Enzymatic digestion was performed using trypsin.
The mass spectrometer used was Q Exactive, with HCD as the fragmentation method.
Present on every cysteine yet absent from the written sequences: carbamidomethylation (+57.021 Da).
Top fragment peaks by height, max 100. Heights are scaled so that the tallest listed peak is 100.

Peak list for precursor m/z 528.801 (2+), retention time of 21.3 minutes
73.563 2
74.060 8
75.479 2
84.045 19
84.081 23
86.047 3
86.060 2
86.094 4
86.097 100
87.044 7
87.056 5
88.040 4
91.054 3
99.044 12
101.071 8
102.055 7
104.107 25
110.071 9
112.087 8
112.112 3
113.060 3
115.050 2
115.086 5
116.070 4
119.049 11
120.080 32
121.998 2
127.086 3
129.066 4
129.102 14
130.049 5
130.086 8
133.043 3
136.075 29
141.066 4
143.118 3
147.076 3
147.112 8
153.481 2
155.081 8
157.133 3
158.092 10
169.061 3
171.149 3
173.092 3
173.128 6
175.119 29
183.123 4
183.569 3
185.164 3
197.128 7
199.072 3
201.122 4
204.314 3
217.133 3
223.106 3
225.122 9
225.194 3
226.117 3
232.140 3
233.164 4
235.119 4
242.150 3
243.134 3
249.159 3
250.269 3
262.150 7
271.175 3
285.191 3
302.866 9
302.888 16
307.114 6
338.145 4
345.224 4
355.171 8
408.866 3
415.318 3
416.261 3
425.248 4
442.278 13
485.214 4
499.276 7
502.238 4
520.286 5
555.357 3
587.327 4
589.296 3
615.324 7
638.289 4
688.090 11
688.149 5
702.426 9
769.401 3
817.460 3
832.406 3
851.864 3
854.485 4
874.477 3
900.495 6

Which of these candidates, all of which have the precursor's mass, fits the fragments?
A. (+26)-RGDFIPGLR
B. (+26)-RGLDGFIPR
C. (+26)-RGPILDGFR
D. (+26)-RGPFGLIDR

A fits best. The b and y ions that match come to 12 for A, 4 for B, 4 for C and 4 for D.

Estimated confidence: highly likely
Fragment annotation:
86.097	imm. L/I
88.040	imm. D
112.087	imm. R-17
120.080	imm. F
158.092	y1-17
175.119	y1
183.123	b1
271.175	y2-17
338.145	b3-17
345.224	y3
355.171	b3
425.248	y4-17
442.278	y4
485.214	b4-17
502.238	b4
520.286	prec-17(2+)
555.357	y5
587.327	a5
615.324	b5
702.426	y6
769.401	b7
817.460	y7
874.477	y8